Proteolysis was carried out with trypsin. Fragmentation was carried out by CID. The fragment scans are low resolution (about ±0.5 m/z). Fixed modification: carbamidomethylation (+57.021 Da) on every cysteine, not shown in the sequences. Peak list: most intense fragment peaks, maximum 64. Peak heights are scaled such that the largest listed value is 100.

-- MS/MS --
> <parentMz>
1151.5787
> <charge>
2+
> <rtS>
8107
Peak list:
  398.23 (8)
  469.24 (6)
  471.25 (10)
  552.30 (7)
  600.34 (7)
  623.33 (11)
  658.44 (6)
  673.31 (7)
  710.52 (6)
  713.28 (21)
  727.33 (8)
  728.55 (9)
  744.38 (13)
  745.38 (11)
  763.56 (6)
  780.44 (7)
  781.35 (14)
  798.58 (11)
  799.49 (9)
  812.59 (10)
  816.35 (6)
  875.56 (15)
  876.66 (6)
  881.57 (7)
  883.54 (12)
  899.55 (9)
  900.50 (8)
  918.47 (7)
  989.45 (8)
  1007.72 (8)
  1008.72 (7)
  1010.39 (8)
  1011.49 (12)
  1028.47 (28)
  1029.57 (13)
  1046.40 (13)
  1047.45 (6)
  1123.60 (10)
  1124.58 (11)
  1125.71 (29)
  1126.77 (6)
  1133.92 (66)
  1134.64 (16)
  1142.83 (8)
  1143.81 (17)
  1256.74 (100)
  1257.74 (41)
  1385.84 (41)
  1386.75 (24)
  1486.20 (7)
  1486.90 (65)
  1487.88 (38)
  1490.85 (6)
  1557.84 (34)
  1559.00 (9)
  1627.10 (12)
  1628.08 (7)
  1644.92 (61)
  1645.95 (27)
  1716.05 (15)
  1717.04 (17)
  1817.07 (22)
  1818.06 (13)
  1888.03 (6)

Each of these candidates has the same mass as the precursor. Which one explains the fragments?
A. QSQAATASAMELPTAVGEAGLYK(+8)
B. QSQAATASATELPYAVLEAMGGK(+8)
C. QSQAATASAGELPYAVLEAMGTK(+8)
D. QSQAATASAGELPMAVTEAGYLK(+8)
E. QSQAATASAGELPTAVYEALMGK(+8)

The answer is B. Counting the matched b and y ions gives 10 for A, 20 for B, 10 for C, 10 for D and 12 for E.

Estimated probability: 0.99
Peaks accounted for:
398.23 → b4-NH3+
469.24 → b5-NH3+
471.25 → y5+
600.34 → y6+
658.44 → b7+
713.28 → y7+
727.33 → b8-H2O+
728.55 → b8-NH3+
744.38 → y14++
798.58 → b9-H2O+
812.59 → y8+
816.35 → b9+
883.54 → y9+
899.55 → b10-H2O+
1028.47 → b11-H2O+
1046.40 → b11+ or y10+
1125.71 → y11-H2O+
1142.83 → parent-H2O++
1143.81 → y11+
1256.74 → y12+
1257.74 → y12+ isotope
1385.84 → y13+
1386.75 → y13+ isotope
1486.90 → y14+
1487.88 → y14+ isotope
1490.85 → b15+
1557.84 → y15+
1559.00 → y15+ isotope
1644.92 → y16+
1645.95 → y16+ isotope
1716.05 → y17+
1717.04 → y17+ isotope
1817.07 → y18+
1818.06 → y18+ isotope
1888.03 → y19+